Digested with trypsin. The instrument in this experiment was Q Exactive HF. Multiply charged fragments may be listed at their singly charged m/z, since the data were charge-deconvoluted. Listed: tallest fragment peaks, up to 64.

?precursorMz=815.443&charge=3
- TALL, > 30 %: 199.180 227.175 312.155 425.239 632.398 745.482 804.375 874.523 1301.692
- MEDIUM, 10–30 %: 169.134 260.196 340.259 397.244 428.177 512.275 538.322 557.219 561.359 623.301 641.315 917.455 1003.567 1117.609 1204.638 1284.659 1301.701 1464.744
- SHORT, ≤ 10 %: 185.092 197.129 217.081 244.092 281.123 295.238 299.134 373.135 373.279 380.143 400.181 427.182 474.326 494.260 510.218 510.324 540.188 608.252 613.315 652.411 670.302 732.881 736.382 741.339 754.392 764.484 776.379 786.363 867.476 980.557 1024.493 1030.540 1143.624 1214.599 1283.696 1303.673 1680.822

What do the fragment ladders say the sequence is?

A neutral mass of 2443.307 Da follows from the precursor at m/z 815.443 with charge 3+.

Series: y; read from: C-terminus; start: water plus a proton (19.018):
y2 260.196: +241.178 = maybe K + L/I; order not shown
y3 373.279: +113.083 = L/I
y4 474.326: +101.047 = T
y5 561.359: +87.033 = S
y6 632.398: +71.039 = A
y7 745.482: +113.084 = L/I
y8 874.523: +129.041 = E
y9 1003.567: +129.044 = E
y10 1117.609: +114.042 = N
y11 1204.638: +87.029 = S
y12 1301.692: +97.054 = P
y13 1464.744: +163.052 = Y
y15 1680.822: +216.078 = maybe D + T, or E + S; order not shown
From the last y ion to the whole peptide (MH+): 763.49 = residues not identified by this step

b ladder from the N-terminus, baseline proton = 1.007:
b2 227.175: +226.168 = a mass that would fit L/I + L/I
b3 340.259: +113.084 = L/I
b ion 764.484: +424.225 = residues not identified by this step
b ion 980.557: +216.073 = maybe D + T, or E + S; order not shown
b ion 1143.624: +163.067 = Y

These singly charged ions give only part of the sequence: <gap 226.168>L<gap 424.225><gap 216.073>YPSNEELASTL<gap 241.178>. L is written for L/I.

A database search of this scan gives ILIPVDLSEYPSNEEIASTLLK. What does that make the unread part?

226.168 = IL (calculated 226.168)
424.225 = PVDL (calculated 424.232)
216.073 = SE (calculated 216.075)
241.178 = LK (calculated 241.179)
Calculated mass 2443.310 Da; observed 2443.307 Da.

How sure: 99%
What each peak is: 169.134 -> PV-CO internal; 185.092 -> PS internal; 197.129 -> PV internal; 199.180 -> a2; 217.081 -> SE internal; 227.175 -> b2; 244.092 -> NE internal; 260.196 -> y2; 281.123 -> PSN-H2O internal; 299.134 -> PSN internal; 312.155 -> PVD internal; 340.259 -> b3; 373.135 -> NEE internal; 373.279 -> y3; 380.143 -> SEY internal; 425.239 -> IPVD internal; 428.177 -> PSNE internal; 474.326 -> y4; 557.219 -> PSNEE internal; 561.359 -> y5; 632.398 -> y6; 641.315 -> PVDLSE internal; 670.302 -> PSNEEI internal; 732.881 -> y13++; 745.482 -> y7; 764.484 -> b7; 874.523 -> y8; 980.557 -> b9; 1003.567 -> y9; 1117.609 -> y10; 1143.624 -> b10; 1204.638 -> y11; 1284.659 -> y12-NH3; 1301.692 -> y12; 1464.744 -> y13; 1680.822 -> y15